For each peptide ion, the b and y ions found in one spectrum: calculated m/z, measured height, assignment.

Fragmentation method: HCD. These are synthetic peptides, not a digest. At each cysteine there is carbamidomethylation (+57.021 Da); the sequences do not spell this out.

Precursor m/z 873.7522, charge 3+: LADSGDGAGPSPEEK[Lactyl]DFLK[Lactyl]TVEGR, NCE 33
(175.119, 0.46) [y1]
(185.128, 0.07) [b2]
(232.140, 0.58) [y2]
(300.155, 0.10) [b3]
(361.183, 0.41) [y3]
(437.753, 0.10) [y7(2+)]
(460.251, 0.31) [y4]
(561.299, 0.98) [y5]
(687.294, 0.17) [b8]
(761.415, 1.00) [y6]
(1021.568, 0.50) [y8]
(1136.595, 0.69) [y9]
(1336.711, 0.20) [y10]

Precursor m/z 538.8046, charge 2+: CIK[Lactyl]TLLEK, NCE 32
(147.113, 0.48) [y1]
(276.155, 0.37) [y2]
(389.239, 0.19) [y3]
(402.247, 0.09) [y6(2+)]
(458.789, 0.12) [y7(2+)]
(502.324, 0.13) [y4]
(575.286, 0.01) [b4]
(603.371, 0.49) [y5]
(801.454, 0.09) [b6]
(803.487, 1.00) [y6]
(916.571, 0.07) [y7]

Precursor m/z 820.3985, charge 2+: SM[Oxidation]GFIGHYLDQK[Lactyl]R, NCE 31
(175.119, 1.00) [y1]
(235.075, 0.01) [b2]
(292.096, 0.04) [b3]
(375.235, 0.26) [y2]
(439.165, 0.07) [b4]
(503.294, 0.17) [y3]
(516.267, 0.11) [y7(2+)]
(601.320, 0.08) [y9(2+)]
(618.321, 0.16) [y4]
(674.854, 0.01) [y10(2+)]
(703.365, 0.08) [y11(2+)]
(731.405, 0.14) [y5]
(746.329, 0.01) [b7]
(894.468, 0.17) [y6]
(909.392, 0.03) [b8]
(1022.476, 0.02) [b9]
(1031.527, 0.10) [y7]
(1088.548, 0.46) [y8]
(1137.503, 0.08) [b10]
(1201.632, 0.11) [y9]
(1405.722, 0.04) [y11]

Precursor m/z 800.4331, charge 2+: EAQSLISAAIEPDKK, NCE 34
(147.113, 0.10) [y1]
(201.087, 0.04) [b2]
(275.208, 0.24) [y2]
(329.146, 0.14) [b3]
(390.235, 0.03) [y3]
(416.178, 0.13) [b4]
(487.287, 0.93) [y4]
(529.262, 0.10) [b5]
(616.330, 0.16) [y5]
(642.346, 0.05) [b6]
(700.393, 0.07) [y13(2+)]
(729.414, 0.14) [y6]
(800.451, 0.50) [y7]
(871.488, 0.24) [y8]
(958.520, 0.97) [y9]
(1071.604, 1.00) [y10]
(1184.688, 0.25) [y11]
(1271.721, 0.37) [y12]
(1399.779, 0.04) [y13]

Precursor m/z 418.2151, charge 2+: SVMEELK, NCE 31
(147.113, 0.11) [y1]
(187.108, 0.34) [b2]
(260.197, 0.23) [y2]
(318.148, 0.01) [b3]
(325.165, 0.03) [y5(2+)]
(374.699, 0.01) [y6(2+)]
(389.239, 0.10) [y3]
(447.191, 0.01) [b4]
(518.282, 0.18) [y4]
(576.233, 0.01) [b5]
(649.323, 1.00) [y5]
(689.317, 0.01) [b6]
(748.391, 0.03) [y6]

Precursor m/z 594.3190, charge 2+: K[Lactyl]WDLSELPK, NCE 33
(147.113, 0.14) [y1]
(244.166, 1.00) [y2]
(287.166, 0.01) [y5(2+)]
(308.160, 0.01) [b4(2+)]
(357.250, 0.18) [y3]
(387.203, 0.21) [b2]
(416.198, 0.01) [b6(2+)]
(486.292, 0.05) [y4]
(502.230, 0.28) [b3]
(573.324, 0.16) [y5]
(615.314, 0.05) [b4]
(686.408, 0.22) [y6]
(702.346, 0.02) [b5]
(801.435, 0.88) [y7]
(831.388, 0.03) [b6]
(944.472, 0.02) [b7]
(987.515, 0.39) [y8]

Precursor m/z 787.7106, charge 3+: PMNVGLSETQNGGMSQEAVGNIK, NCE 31
(147.113, 0.64) [y1]
(229.101, 0.69) [b2]
(260.197, 0.25) [y2]
(301.187, 0.04) [y6(2+)]
(343.143, 0.59) [b3]
(374.240, 0.16) [y3]
(431.261, 1.00) [y4]
(442.212, 0.27) [b4]
(499.233, 0.37) [b5]
(530.330, 0.33) [y5]
(538.774, 0.06) [y10(2+)]
(567.285, 0.09) [y11(2+)]
(601.367, 0.60) [y6]
(612.317, 0.56) [b6]
(652.817, 0.05) [y13(2+)]
(699.349, 0.18) [b7]
(730.409, 0.71) [y7]
(767.370, 0.02) [y15(2+)]
(828.392, 0.18) [b8]
(858.468, 0.34) [y8]
(875.407, 0.07) [y17(2+)]
(929.440, 0.11) [b9]
(945.500, 0.69) [y9]
(1057.498, 0.14) [b10]
(1076.541, 0.24) [y10]
(1132.536, 0.01) [y22(2+)]
(1133.562, 0.22) [y11]
(1171.541, 0.10) [b11]
(1285.584, 0.07) [b13]
(1304.626, 0.23) [y13]
(1432.685, 0.02) [y14]

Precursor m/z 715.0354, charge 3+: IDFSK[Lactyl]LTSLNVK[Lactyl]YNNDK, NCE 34
(147.113, 0.62) [y1]
(229.118, 0.44) [b2]
(262.140, 0.09) [y2]
(376.183, 0.16) [y3]
(376.187, 0.16) [b3]
(490.226, 0.35) [y4]
(653.289, 0.99) [y5]
(663.335, 0.21) [b5]
(853.405, 1.00) [y6]
(952.473, 0.22) [y7]
(1066.516, 0.37) [y8]

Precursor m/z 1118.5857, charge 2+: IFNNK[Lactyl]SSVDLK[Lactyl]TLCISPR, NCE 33
(175.119, 1.00) [y1]
(261.160, 0.25) [b2]
(272.172, 0.53) [y2]
(359.204, 0.63) [y3]
(689.362, 0.41) [b5]

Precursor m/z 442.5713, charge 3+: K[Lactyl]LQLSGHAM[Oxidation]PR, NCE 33
(175.119, 1.00) [y1]
(272.172, 0.35) [y2]
(314.155, 0.42) [y5(2+)]
(314.207, 0.63) [b2]
(321.695, 0.07) [b5(2+)]
(342.666, 0.24) [y6(2+)]
(386.182, 0.49) [y7(2+)]
(418.735, 0.06) [b7(2+)]
(419.207, 0.25) [y3]
(442.724, 0.41) [y8(2+)]
(490.244, 0.77) [y4]
(506.753, 0.07) [y9(2+)]
(563.295, 0.29) [y10(2+)]
(627.303, 0.21) [y5]
(642.382, 0.16) [b5]
(684.325, 0.37) [y6]
(771.357, 0.68) [y7]
(884.441, 0.35) [y8]

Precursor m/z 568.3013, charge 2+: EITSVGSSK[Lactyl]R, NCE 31
(175.119, 0.23) [y1]
(243.134, 0.19) [b2]
(344.182, 0.06) [b3]
(375.235, 0.02) [y2]
(462.267, 0.06) [y3]
(530.282, 0.01) [b5]
(549.299, 0.18) [y4]
(606.321, 1.00) [y5]
(705.389, 0.30) [y6]
(761.368, 0.01) [b8]
(792.421, 0.32) [y7]
(893.469, 0.43) [y8]

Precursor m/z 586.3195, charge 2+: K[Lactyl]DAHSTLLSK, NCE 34
(147.113, 0.97) [y1]
(234.145, 1.00) [y2]
(316.150, 0.19) [b2]
(347.229, 0.24) [y3]
(387.187, 0.15) [b3]
(393.229, 0.10) [y7(2+)]
(413.209, 0.10) [b7(2+)]
(428.748, 0.15) [y8(2+)]
(486.261, 0.08) [y9(2+)]
(524.246, 0.21) [b4]
(611.278, 0.12) [b5]
(648.393, 0.41) [y6]
(712.326, 0.25) [b6]
(785.452, 0.20) [y7]
(825.410, 0.55) [b7]
(856.489, 0.21) [y8]
(938.494, 0.35) [b8]
(971.516, 0.20) [y9]

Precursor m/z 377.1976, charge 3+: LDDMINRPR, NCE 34
(175.119, 1.00) [y1]
(229.118, 0.08) [b2]
(271.662, 0.11) [y4(2+)]
(272.172, 0.46) [y2]
(328.204, 0.20) [y5(2+)]
(393.724, 0.98) [y6(2+)]
(451.237, 0.70) [y7(2+)]
(508.751, 0.57) [y8(2+)]
(542.316, 0.20) [y4]
(655.400, 0.07) [y5]

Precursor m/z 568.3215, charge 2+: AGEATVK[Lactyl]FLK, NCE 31
(129.066, 1.00) [b2]
(147.113, 0.71) [y1]
(258.108, 0.85) [b3]
(260.197, 0.26) [y2]
(329.146, 0.12) [b4]
(353.729, 0.01) [y5(2+)]
(365.193, 0.01) [b7(2+)]
(404.252, 0.06) [y6(2+)]
(407.265, 0.49) [y3]
(439.771, 0.10) [y7(2+)]
(529.262, 0.05) [b6]
(607.381, 0.76) [y4]
(706.450, 0.66) [y5]
(729.378, 0.01) [b7]
(807.497, 0.85) [y6]
(878.535, 0.96) [y7]
(1007.577, 0.05) [y8]
(1064.599, 0.17) [y9]